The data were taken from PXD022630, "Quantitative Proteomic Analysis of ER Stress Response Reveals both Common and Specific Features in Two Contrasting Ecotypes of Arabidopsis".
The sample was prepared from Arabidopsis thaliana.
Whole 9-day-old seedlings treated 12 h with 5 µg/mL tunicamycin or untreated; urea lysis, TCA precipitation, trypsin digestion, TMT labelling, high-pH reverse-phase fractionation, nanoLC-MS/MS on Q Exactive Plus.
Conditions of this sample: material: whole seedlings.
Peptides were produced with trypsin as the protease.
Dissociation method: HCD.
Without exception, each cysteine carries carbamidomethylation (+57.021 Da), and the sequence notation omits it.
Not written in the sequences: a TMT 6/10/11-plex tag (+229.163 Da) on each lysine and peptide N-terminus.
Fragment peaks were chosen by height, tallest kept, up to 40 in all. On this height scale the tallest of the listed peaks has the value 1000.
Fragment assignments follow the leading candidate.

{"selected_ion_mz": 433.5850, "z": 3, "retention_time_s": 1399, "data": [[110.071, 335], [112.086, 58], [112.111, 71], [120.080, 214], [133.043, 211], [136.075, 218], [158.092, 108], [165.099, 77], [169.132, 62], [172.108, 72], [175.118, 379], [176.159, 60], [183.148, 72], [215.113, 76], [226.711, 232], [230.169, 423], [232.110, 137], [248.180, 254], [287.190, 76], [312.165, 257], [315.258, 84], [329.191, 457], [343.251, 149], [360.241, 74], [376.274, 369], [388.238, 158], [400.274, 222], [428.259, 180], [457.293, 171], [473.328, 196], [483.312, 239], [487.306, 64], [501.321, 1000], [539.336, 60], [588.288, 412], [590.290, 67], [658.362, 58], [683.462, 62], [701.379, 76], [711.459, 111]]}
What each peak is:
m/z 175.12: y1 +R
m/z 329.19: y3 +PG
m/z 165.10: y3^2
m/z 428.26: y4 +V
m/z 588.29: y5 +C
m/z 701.38: y6 +I
m/z 343.25: b1 +I
m/z 400.27: b2 +G
m/z 501.32: b3 +T
m/z 711.46: b5 +PI
m/z 158.09: y1-17
m/z 215.11: y2-17
m/z 312.17: y3-17
m/z 483.31: b3-18
m/z 315.26: a1
m/z 473.33: a3
m/z 683.46: a5
m/z 112.09: immonium R-17
m/z 133.04: immonium C(cam)
m/z 230.17: intact tag
Candidate sequences:
- IGTPICVPGR (0.99)
Formula: C54[13C]4H100N15[15N]O15S | Theoretical neutral mass: 1297.7379 Da | Explained intensity: 63% | Bond coverage: 8 of 9 | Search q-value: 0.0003 | Order not shown by the fragments: P8-G9